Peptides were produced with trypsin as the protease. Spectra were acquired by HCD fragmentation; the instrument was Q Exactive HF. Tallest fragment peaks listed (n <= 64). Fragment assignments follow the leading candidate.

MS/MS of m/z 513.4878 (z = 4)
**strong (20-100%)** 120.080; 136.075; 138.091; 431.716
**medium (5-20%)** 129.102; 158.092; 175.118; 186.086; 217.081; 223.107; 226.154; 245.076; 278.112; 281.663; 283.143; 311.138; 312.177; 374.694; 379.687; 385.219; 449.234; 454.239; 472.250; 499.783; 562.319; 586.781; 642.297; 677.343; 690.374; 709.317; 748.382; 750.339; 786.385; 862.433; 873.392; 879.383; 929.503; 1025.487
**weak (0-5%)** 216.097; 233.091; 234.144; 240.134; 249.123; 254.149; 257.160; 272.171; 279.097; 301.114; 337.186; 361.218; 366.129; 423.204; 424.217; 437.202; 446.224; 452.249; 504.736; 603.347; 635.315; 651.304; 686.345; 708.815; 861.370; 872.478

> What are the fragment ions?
{"y1 +R": 175.118, "y2 +H": 312.177, "y3 +H": 449.234, "y4 +L": 562.319, "y4²⁺": 281.663, "y5 +D": 677.343, "y6 +A": 748.382, "y6²⁺": 374.694, "y7 +N": 862.433, "y7²⁺": 431.716, "y8 +Y": 1025.487, "y9²⁺ +F": 586.781, "y10²⁺ +E": 651.304, "y11²⁺ +D": 708.815, "b2 +KQ": 257.160, "b3 +Q": 385.219, "b4 +S": 472.250, "b5 +Y": 635.315, "b6 +D": 750.339, "b7 +E": 879.383, "y1-NH3": 158.092, "y7-NH3²⁺": 423.204, "y8-NH3²⁺": 504.736, "y10-H2O²⁺": 642.297, "b2-NH3": 240.134, "b2-H2O²⁺": 120.080, "b4-H2O": 454.239, "b7-H2O": 861.370, "internal NA": 186.086, "internal QS": 216.097, "internal DE-CO": 217.081, "internal DE": 245.076, "internal YN": 278.112, "internal YD": 279.097, "internal FY-CO": 283.143, "internal NAD": 301.114, "internal FY": 311.138, "internal SYD": 366.129, "immonium Y": 136.075, "y11²⁺ iso1": 709.317}

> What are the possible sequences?
KQQSYDEFYNADLHHR
Reliability: high, 99%
Other contenders: -

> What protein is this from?
Radical SAM domain protein (NVIE_028400, A0A060HKS1), residues 137 to 152.

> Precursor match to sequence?
Error in ppm: -3.5 (calculated m/z 513.4896).

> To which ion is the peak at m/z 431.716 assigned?
The identity of the m/z 431.716 peak is y7²⁺: the last 7 residues (NADLHHR), charge 2+.

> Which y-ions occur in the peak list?
y1, y2, y3, y4, y5, y6, y7, y8, y9, y10 and y11.